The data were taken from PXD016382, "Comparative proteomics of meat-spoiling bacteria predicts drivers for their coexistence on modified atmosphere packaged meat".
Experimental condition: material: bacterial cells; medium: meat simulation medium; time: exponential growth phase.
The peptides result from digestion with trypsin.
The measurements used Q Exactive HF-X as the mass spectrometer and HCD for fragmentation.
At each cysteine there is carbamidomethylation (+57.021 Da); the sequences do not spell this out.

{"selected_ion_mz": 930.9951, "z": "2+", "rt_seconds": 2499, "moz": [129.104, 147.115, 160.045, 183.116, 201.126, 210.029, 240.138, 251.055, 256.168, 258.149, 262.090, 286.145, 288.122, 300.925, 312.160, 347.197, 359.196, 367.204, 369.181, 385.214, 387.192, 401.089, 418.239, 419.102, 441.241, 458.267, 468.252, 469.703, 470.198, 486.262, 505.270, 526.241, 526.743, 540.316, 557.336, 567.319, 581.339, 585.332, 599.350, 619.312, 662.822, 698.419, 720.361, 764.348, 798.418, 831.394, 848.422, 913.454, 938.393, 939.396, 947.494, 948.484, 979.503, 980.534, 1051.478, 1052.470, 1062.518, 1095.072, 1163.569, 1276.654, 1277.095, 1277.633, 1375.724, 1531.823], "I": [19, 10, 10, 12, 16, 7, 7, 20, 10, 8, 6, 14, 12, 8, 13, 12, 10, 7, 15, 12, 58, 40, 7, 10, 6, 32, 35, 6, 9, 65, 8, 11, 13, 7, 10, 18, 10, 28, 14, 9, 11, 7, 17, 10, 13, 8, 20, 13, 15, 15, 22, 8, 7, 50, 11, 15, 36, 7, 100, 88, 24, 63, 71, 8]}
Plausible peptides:
1) VTEGVVITDVQTNSAAEK, 0.99
Molecular formula: C78H133N21O31
Monoisotopic mass: 1859.9476 Da
Cleavages seen: 15 of 17
Precursor neutral mass: 1859.976 Da
Residues whose order the peaks leave open: V1-T2, A16-E17
Labelled peaks: 1163.569 (y11), 1276.654 (y12), 1375.724 (y13), 486.262 (b5), 387.192 (b4), 1062.518 (y10), 468.252 (b5-H2O), 458.267 (a5), 585.332 (b6), 947.494 (y9), 848.422 (y8), 129.104 (y1-H2O), 567.319 (b6-H2O), 720.361 (y7), 201.126 (b2), 369.181 (b4-H2O), 286.145 (int. EGV), 312.160 (b3-H2O), 183.116 (b2-H2O), 385.214 (int. EGVV), 288.122 (int. TEG), 347.197 (y3), 359.196 (a4), 256.168 (int. GVV), 147.115 (y1), 557.336 (a6), 619.312 (y6), 505.270 (y5), 1531.823 (y15), 831.394 (y8-NH3), 258.149 (y2-H2O), 418.239 (y4), 698.419 (b7)